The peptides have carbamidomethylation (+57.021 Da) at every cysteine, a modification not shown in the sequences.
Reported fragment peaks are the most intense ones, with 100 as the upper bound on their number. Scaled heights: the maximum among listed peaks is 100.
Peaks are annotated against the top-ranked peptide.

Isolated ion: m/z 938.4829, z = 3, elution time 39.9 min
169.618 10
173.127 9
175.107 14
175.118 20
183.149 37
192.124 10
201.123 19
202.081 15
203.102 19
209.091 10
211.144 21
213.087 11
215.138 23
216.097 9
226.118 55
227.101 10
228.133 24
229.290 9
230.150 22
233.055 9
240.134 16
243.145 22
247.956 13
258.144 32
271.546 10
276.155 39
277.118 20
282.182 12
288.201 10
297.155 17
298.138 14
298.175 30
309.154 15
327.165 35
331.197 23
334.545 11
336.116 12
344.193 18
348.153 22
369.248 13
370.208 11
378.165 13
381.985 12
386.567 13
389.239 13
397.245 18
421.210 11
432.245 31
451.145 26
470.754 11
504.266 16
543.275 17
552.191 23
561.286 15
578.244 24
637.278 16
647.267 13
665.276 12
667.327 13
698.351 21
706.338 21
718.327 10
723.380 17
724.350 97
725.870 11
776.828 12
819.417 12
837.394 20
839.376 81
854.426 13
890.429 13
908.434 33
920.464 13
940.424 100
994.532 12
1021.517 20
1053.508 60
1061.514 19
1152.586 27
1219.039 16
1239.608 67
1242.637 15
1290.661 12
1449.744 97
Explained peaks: 173.127 IS-CO internal | 175.107 a2 | 183.149 PI-CO internal | 201.123 IS internal | 203.102 b2 | 211.144 PI internal | 215.138 IT internal | 216.097 TN internal | 230.150 TK internal | 243.145 NK internal | 258.144 y2-H2O | 276.155 y2 | 277.118 EF internal | 298.175 PIS internal | 331.197 b3 | 336.116 N(+0.98)GY internal | 344.193 TNK internal | 348.153 FEA internal | 378.165 TEF internal | 389.239 y3 | 397.245 PISV internal | 432.245 b4 | 451.145 N(+0.98)GYD internal | 504.266 y4 | 543.275 b5-H2O | 561.286 b5 | 667.327 y5 | 706.338 y6-H2O | 724.350 y6 | 837.394 b7 | 839.376 y7 | 890.429 b8-H2O | 908.434 b8 | 940.424 y8 | 1021.517 b9 | 1053.508 y9 | 1152.586 y10 | 1239.608 y11 | 1449.744 y13
First choice: TTKTEFEAITNKPISVITN(+0.98)GYDIEK
Probability correct: 0.99
Precursor mass error: -4.0 ppm | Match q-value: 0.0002

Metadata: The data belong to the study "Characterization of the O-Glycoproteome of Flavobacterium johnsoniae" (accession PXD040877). Origin (species): Flavobacterium johnsoniae UW101. Experimental condition: strain: UW101; extract: SDS-PAGE gel bands, trypsin digest. Enzymatic digestion was performed using trypsin. Acquisition was done on Orbitrap Fusion Lumos.